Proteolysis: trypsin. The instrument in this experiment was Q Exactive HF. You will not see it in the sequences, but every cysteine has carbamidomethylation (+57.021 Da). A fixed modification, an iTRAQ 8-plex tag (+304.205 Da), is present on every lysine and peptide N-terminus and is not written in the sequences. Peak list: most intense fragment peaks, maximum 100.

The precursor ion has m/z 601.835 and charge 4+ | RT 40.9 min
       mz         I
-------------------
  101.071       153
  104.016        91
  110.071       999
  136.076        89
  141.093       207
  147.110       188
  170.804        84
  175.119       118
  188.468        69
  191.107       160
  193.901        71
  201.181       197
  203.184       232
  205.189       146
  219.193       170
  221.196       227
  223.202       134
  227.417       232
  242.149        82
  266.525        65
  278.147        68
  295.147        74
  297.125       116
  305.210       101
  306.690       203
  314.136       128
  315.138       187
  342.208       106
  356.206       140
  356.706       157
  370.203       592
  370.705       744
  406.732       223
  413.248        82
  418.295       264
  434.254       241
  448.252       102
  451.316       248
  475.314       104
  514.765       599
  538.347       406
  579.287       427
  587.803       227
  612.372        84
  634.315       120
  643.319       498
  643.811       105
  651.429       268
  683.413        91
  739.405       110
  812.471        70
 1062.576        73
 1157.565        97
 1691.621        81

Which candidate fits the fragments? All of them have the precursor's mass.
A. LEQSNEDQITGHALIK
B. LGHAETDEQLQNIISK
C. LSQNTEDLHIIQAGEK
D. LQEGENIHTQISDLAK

Candidate B: LGHAETDEQLQNIISK.

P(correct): 99%
Peak labels: 101.071 -> imm Q, 110.071 -> imm H, 242.149 -> internal QL, 305.210 -> cleaved tag, 306.690 -> b3++, 342.208 -> b4++, 406.732 -> b5++, 418.295 -> b1, 448.252 -> b6-H2O++, 451.316 -> y1, 475.314 -> b2, 514.765 -> b7++, 538.347 -> y2, 579.287 -> b8++, 612.372 -> b3, 634.315 -> b9-H2O++, 643.319 -> b9++, 651.429 -> y3, 683.413 -> b4, 1157.565 -> b8